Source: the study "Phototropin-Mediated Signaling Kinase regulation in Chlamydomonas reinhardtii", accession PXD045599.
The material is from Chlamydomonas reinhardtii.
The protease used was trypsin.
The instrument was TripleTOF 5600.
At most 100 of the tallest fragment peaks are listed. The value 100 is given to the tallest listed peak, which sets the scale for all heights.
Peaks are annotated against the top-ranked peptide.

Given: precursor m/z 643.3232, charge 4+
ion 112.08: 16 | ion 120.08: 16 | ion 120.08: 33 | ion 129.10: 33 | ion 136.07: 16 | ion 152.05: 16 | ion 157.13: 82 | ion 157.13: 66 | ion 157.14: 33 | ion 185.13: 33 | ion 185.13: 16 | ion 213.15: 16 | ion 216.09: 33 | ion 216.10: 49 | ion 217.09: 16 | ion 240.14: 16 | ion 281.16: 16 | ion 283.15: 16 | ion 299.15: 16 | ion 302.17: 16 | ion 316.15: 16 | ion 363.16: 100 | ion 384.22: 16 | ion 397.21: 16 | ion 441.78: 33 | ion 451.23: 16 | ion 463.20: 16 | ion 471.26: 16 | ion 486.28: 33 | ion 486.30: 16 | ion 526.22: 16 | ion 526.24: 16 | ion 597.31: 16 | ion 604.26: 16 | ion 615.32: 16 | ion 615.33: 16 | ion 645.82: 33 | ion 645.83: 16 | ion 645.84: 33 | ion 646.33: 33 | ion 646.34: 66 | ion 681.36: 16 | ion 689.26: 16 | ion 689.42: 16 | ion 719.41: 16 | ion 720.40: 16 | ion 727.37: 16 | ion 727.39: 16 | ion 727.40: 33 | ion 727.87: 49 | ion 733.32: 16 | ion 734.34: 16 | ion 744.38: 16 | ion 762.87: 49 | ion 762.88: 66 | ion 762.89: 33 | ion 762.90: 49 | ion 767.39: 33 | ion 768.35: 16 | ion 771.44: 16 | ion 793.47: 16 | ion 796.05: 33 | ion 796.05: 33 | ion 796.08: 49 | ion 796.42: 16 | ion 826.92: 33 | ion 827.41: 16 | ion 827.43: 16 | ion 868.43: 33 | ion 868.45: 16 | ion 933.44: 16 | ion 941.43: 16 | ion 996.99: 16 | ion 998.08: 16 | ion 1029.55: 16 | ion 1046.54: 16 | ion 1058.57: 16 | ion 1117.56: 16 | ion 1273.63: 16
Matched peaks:
ion	m/z
immonium F	120.08
a2	157.13
b2	185.13
b8-NH3++	451.23
y9++	486.28
y6-H2O	597.31
y6	615.32
y12++	645.83
y13++	727.37
b14-NH3++	734.34
y14++	762.88
y22+++	796.05
y16++	826.92
b10	1046.54
b11	1117.56
y12-NH3	1273.63
Plausible peptides:
* ALSELKEM[+15.9949]GAAYGFDLSRPAANSR (highly likely, 90%)
Chemical formula: C110H176N32O37S
Monoisotopic mass: 2569.2595 Da
Error: +1.6 ppm
Intensity explained: 22%
Backbone bonds with an ion: 7 of 23
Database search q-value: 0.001
Precursor neutral mass: 2569.264 Da
Order not fixed by the main ion series: A1-L2, S3-M8, G9-A10, G13-D15, L16-R18, P19-R24